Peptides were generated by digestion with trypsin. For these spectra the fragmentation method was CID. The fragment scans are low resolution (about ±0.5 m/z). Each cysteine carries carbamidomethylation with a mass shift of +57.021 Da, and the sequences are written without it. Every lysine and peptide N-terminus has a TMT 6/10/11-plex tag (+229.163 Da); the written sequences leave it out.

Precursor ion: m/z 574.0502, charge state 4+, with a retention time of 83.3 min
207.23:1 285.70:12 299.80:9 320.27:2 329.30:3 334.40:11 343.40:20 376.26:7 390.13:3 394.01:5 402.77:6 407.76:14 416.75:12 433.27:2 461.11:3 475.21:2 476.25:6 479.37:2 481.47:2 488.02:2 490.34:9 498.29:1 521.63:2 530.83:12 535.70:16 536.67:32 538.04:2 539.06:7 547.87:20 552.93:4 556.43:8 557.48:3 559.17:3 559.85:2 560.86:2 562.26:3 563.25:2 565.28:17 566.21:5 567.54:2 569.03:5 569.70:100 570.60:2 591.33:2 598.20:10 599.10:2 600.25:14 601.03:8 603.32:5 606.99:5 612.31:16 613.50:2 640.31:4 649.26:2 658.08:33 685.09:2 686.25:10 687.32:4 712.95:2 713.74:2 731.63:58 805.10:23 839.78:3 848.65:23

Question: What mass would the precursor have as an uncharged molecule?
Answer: Take the m/z, subtract 1.00728, multiply what remains by 4, and you get 2292.172 Da.

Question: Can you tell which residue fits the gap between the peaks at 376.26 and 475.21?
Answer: For a gap of 98.95, the match is valine (V), with residue mass 99.07.

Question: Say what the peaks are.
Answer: p-H2O++++ = 569.70, y10++ = 731.63, y9++ = 658.08, b11+++ = 536.67, y12++ = 848.65, y11++ = 805.10, b4++ = 343.40, b7++ = 547.87, b8++ = 612.31, y7++ = 535.70, y8++ = 600.25, b5++ = 416.75, y4+ = 686.25, b3+ = 598.20, b3++ = 299.80, b6++ = 490.34, y1+ = 376.26, y4+ 13C = 687.32, b2+ = 461.11, b1+ = 390.13, y2+ = 475.21, y6++ = 479.37, b3+ 13C = 599.10

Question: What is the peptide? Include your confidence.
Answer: CAHSFFDELRDPNVK
Probability correct: 0.99

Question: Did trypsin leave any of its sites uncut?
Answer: Missed cleavage count: 1; located after R10.

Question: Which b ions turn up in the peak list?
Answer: b1, b2, b3, b4, b5, b6, b7, b8 and b11.